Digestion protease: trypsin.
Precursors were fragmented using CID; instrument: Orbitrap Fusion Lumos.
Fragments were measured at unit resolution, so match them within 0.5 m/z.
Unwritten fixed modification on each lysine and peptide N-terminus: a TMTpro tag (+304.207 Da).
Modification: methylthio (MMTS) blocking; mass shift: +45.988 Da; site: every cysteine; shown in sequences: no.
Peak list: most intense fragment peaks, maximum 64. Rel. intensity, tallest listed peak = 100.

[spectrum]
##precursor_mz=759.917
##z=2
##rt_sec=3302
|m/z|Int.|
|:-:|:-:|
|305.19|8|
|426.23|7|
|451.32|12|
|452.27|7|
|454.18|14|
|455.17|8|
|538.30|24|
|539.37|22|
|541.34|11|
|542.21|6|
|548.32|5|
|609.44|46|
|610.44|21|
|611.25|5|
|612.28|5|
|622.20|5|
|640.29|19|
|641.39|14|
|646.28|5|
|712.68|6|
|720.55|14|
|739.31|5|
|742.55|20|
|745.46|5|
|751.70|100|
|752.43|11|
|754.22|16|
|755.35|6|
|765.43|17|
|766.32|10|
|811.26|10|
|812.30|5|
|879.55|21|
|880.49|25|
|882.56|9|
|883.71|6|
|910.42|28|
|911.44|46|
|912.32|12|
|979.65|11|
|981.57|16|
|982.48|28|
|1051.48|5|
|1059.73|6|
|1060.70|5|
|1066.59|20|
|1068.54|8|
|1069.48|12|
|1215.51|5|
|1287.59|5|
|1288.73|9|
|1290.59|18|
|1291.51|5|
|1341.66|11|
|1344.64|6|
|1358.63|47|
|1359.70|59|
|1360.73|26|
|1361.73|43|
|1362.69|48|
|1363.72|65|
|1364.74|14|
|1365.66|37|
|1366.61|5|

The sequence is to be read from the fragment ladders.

The precursor ion (m/z 759.917, charge 2+) has a neutral mass of 1517.819 Da.

y series, read from the C-terminus, beginning at water plus a proton (19.018):
y1 451.32: +432.30 = K(+304.21)
y2 538.30: +86.98 = S
y3 609.44: +71.14 = A
y? 765.43: +155.99 = maybe R, or G + V; order not shown
y? 879.55: +114.12 = N
Remainder from the last y ion to MH+: 639.28 = maybe C(+45.99) + W, after taking off the terminal +304.21; order not shown

b series (read from the N-terminus; start 1.007, a proton):
b1 454.18: +453.17 = C(+45.99) with the terminal +304.21
b2 541.34: +87.16 = S
b3 640.29: +98.95 = V
b4 754.22: +113.93 = N
b5 811.26: +57.04 = G
b6 910.42: +99.16 = V
b7 981.57: +71.15 = A
b8 1068.54: +86.97 = S
From the last b ion to the whole peptide (MH+ - H2O): 432.28 = K(+304.21)

The match is the peptide CSVNGVASK. Its calculated mass is 1517.819 Da.

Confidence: high, 99%
Peak annotations:
  751.70 prec-NH3^2
  609.44 y3
  910.42 b6
  538.30 y2
  610.44 y3 isotope
  879.55 y6
  640.29 b3
  765.43 y5
  981.57 b7
  754.22 b4
  454.18 b1
  451.32 y1
  541.34 b2
  766.32 y5 isotope
  811.26 b5
  1068.54 b8
  426.23 a1
  755.35 b4 isotope
  812.30 b5 isotope
  622.20 b3-H2O
  1051.48 b8-NH3